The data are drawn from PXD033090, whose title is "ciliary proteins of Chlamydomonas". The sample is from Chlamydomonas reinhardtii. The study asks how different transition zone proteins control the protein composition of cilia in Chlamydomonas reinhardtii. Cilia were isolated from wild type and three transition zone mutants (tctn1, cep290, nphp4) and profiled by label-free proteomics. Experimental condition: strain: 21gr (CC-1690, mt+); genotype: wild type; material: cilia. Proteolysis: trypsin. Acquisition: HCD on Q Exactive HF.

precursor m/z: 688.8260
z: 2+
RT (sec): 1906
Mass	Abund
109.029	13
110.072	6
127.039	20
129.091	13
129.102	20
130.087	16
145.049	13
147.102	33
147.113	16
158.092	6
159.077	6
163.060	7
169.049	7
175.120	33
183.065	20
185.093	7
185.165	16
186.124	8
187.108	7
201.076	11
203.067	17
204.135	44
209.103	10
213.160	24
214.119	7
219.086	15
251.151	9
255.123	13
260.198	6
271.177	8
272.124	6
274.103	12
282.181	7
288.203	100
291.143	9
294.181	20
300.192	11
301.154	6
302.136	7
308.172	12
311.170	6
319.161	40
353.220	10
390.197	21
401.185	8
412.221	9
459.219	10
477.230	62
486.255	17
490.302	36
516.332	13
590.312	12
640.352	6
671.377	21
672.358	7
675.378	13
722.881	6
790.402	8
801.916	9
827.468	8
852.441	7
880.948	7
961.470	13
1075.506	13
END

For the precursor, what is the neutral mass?
Subtract 1.00728 from the m/z and multiply the result by 2: 1375.637 Da.

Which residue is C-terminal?
Lysine (K).

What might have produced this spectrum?
SDVNGNDANPVFK (confidence 0.99)

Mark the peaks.
m/z 129.102: y1-H2O
m/z 130.087: y1-NH3
m/z 147.113: y1
m/z 203.067: b2
m/z 294.181: y2
m/z 302.136: b3
m/z 490.302: y4
m/z 675.378: y6
m/z 790.402: y7
m/z 961.470: y9
m/z 1075.506: y10